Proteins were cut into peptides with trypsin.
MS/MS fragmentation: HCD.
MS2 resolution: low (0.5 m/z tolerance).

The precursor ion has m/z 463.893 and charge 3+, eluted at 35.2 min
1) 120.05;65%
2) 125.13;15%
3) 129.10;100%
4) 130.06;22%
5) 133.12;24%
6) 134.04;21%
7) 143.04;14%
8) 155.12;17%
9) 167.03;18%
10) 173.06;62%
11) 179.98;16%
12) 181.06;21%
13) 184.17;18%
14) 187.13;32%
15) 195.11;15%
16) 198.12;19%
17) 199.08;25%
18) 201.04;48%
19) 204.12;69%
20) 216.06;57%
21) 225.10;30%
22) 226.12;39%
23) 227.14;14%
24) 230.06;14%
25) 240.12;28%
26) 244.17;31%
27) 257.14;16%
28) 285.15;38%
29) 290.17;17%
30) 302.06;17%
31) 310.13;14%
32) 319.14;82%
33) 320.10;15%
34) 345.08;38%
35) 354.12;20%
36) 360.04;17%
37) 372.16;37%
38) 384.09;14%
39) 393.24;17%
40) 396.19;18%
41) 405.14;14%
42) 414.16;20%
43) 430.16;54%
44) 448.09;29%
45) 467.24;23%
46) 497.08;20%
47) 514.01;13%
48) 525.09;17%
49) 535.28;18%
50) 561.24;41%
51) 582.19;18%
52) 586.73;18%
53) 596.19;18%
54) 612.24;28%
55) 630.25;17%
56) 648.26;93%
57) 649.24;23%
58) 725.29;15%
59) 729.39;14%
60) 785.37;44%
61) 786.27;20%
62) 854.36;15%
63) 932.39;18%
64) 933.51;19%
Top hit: LSQEFHSLED[+57.0215]K, tentative, 55% or LSQEFHSLEDK[+57.0215], doubtful, 15% or none of these, doubtful, 30%
Neutral mass: 1388.657 Da
Explained peaks (first sequence): 319.14 -> y2, 448.09 -> y3, 561.24 -> y4, 648.26 -> y5, 785.37 -> y6, 393.24 -> y6^2, 932.39 -> y7, 201.04 -> b2, 372.16 -> b6^2, 129.10 -> y1-18, 302.06 -> y2-17, 173.06 -> a2, 430.16 -> y3-18 or a4, 120.05 -> imm(F), 649.24 -> y5 M+1, 786.27 -> y6 M+1